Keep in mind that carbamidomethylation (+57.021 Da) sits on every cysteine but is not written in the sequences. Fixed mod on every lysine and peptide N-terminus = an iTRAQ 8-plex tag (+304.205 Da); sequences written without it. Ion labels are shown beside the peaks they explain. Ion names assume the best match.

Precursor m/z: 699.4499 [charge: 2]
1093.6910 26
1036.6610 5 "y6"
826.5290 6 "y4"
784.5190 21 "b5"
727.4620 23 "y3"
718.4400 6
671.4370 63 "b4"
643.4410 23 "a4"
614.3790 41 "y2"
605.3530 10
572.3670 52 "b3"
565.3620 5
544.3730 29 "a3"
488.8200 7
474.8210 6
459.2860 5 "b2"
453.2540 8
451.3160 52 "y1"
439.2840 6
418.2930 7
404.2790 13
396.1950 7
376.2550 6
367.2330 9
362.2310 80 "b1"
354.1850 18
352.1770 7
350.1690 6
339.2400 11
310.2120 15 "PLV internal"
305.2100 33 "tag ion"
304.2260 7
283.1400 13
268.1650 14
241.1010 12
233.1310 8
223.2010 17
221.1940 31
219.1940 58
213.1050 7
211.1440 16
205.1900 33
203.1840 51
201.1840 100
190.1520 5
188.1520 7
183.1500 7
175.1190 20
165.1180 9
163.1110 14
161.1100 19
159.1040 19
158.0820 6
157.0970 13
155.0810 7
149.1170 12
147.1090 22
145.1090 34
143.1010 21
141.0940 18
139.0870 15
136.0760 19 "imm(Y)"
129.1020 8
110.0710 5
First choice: GPLVIYK
Certainty: 99%
Modifications: only the fixed ones
Monoisotopic mass: 1396.8903 Da
Residues the ladder does not order: none

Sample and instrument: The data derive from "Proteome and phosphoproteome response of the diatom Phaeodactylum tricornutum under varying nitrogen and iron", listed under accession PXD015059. The sample was prepared from Phaeodactylum tricornutum. Sample details: material: cells. Digestion enzyme: trypsin. Source instrument: LTQ Orbitrap Velos.